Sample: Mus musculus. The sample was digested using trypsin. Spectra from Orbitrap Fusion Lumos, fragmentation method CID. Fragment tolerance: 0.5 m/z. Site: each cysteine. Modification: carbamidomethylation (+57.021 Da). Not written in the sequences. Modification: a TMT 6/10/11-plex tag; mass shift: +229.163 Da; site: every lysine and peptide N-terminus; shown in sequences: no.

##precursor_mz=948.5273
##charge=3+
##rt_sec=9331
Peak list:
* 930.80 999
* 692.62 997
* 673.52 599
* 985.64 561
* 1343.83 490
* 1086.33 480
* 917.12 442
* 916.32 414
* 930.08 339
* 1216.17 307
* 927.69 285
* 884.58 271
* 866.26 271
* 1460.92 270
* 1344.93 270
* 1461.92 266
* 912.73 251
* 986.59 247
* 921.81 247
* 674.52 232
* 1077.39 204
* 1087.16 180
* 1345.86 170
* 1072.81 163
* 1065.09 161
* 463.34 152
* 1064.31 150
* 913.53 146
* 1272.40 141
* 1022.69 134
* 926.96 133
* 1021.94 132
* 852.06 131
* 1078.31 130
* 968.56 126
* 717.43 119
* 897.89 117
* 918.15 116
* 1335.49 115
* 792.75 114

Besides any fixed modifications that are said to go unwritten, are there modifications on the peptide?
The answer is no.

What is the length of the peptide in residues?
23 residues.

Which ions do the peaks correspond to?
463.34: y2 +SK, 673.52: y4 +PL, 985.64: y7 +PSQ, 1460.92: y11, 1064.31: y18++, 1272.40: y22++, 717.43: b5, 692.62: b12++, 792.75: b14++ +LS, 866.26: b15++ +F, 930.08: b16++ +Q, 1021.94: b18++ +PS, 1086.33: b19++ +Q, 968.56: y7-NH3, 1077.39: b19-H2O++, 674.52: y4 M+1, 986.59: y7 M+1, 1461.92: y11 M+1

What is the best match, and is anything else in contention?
#1 AISSEGARPAVDLSFQPSQPLSK: almost certain

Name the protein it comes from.
Tuberin (Tsc2, Q61037), residues 1363 to 1385.

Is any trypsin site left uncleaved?
Missed cleavages: none.

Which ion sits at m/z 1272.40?
Identity of m/z 1272.40: y22++ - the last 22 residues (ISSEGARPAVDLSFQPSQPLSK), charge 2+.

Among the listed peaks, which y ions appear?
y2, y4, y7, y11, y18 and y22.